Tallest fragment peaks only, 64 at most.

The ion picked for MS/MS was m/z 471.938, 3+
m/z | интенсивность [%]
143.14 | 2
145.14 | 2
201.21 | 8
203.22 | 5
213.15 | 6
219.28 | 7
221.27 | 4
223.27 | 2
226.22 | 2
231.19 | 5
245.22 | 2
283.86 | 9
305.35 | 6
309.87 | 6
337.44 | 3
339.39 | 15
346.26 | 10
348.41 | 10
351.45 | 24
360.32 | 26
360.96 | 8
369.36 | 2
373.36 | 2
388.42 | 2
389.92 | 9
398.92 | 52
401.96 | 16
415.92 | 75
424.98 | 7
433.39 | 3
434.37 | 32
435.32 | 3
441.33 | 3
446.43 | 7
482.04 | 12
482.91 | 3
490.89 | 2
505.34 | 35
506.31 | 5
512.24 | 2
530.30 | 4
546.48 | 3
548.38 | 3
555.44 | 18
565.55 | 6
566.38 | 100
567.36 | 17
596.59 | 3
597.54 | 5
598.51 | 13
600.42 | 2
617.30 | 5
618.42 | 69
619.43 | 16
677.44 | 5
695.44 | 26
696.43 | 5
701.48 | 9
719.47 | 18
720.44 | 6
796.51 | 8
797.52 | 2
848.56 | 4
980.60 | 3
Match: [+304.2054]-EALTEDK[+304.2054] (prob. 99%)
Mods: an iTRAQ 8-plex tag on the N-terminus and an iTRAQ 8-plex tag on K7; Calculated monoisotopic mass: 1412.7972 Da; Intensity explained: 75%; Backbone bonds with an ion: 6 of 6; Protein: Ubiquitin-like modifier-activating enzyme 1 (Uba1, Q5U300); Measured neutral mass: 1412.792 Da; Order taken from the database: none
What each peak is:
- y(1)++, 226.22
- y(2), 566.38
- y(2)++, 283.86
- y(3), 695.44
- y(3)++, 348.41
- y(4), 796.51
- y(4)++, 398.92
- y(6), 980.60
- y(6)++, 490.89
- b(1), 434.37
- b(2), 505.34
- b(3), 618.42
- b(4), 719.47
- b(4)++, 360.32
- b(5), 848.56
- y(1)-H2O, 433.39
- y(2)-H2O, 548.38
- y(3)-H2O, 677.44
- y(4)-H2O++, 389.92
- b(3)-H2O, 600.42
- b(4)-H2O, 701.48
- b(4)-H2O++, 351.45
- b(5)-H2O++, 415.92
- y(6)-H2O++ or b(6)++, 482.04
- b(1) isotope, 435.32
- b(2) isotope, 506.31
- y(2) isotope, 567.36
- b(3) isotope, 619.43
- y(3) isotope, 696.43
- b(4) isotope, 720.44
- y(4) isotope, 797.52

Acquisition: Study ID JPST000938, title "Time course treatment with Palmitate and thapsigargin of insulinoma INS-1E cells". Sampled organism(s): Rattus rattus. Sample details: material: INS-1E insulinoma cells; strain: INS-1E. Cleavage enzyme: trypsin. Precursors were fragmented using CID; instrument: LTQ Orbitrap Velos. Expect fragment mass errors of up to 0.5 m/z.